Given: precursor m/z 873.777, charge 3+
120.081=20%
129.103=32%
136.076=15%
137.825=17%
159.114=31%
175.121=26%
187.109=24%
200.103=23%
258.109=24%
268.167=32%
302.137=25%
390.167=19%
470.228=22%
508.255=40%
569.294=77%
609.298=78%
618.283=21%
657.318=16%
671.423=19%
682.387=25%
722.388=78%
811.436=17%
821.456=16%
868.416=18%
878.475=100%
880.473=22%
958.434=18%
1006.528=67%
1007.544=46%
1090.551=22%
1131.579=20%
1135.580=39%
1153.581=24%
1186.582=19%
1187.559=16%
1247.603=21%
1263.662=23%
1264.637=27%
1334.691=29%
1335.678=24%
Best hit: SVDPAVLEM(+15.99)IDVAQEQGVITAFDR - 0.99
Formula: C113H183N29O40S; Protein match: Carbon monoxide dehydrogenase (SAMN02745219_00981, A0A1M6DNC7)
Assignments: 120.081: Imm-F, 159.114: a2, 175.121: y1, 187.109: b2, 200.103: internal AQ, 258.109: internal QE, 268.167: internal PAV, 302.137: b3, 470.228: b5, 508.255: y4, 569.294: b6, 609.298: y5, 682.387: b7, 722.388: y6, 811.436: b8, 821.456: y7, 878.475: y8, 1006.528: y9, 1007.544: b10-CH4SO, 1135.580: y10, 1186.582: b11, 1334.691: y12

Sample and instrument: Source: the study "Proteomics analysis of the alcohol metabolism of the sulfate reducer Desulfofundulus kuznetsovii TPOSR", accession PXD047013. Species sampled: Desulfofundulus sp. TPOSR. Recorded for this sample: strain: TPOSR (DSM 110707); genome: GCF_011393055.1; material: cells; treatment: lactate (20 mM) as electron donor; time: mid-exponential phase. Protein digestion was performed with trypsin. Mass spectrometer Orbitrap Exploris 480, fragmentation HCD.